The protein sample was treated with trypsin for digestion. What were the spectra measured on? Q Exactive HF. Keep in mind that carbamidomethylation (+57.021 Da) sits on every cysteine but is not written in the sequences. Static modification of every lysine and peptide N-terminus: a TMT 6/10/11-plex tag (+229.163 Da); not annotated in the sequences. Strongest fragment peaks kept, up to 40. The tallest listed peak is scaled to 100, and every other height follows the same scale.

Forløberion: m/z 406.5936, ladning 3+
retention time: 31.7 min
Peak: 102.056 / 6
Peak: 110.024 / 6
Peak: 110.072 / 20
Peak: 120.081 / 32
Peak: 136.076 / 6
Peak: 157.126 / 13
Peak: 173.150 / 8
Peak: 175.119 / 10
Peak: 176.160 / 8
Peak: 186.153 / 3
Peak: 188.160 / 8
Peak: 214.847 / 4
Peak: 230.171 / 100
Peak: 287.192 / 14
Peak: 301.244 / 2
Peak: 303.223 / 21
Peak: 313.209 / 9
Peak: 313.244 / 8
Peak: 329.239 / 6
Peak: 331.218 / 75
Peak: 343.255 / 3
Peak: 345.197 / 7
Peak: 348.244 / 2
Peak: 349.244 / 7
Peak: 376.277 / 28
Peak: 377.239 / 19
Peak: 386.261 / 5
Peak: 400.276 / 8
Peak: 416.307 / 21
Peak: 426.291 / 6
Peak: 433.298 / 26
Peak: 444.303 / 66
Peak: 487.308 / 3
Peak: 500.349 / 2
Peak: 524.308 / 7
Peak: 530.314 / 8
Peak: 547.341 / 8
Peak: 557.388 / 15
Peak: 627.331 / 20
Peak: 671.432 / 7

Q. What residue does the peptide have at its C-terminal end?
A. Lysine, i.e. K.

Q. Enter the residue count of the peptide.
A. It has 7 residues.

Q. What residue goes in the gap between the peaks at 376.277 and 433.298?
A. Measured gap 57.021 versus residue mass 57.021: a match to glycine (G).

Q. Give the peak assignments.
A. whole tag (230.171), b1 (331.218), b2 (444.303), y1 (376.277), y2 (433.298), a2 (416.307), a1 (303.223), b3 (557.388), y3-NH3 (530.314), y3 (547.341), b4 (671.432), b2-H2O (426.291)

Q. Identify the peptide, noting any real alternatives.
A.
1) TILNNGK: 99%

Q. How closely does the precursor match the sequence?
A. Since the calculated m/z is 406.5921, the error works out to +3.7 ppm.

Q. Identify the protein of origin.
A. Carbonic anhydrase 3 (Ca3, P16015), residues 58 to 64.

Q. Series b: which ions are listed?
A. b1, b2, b3 and b4.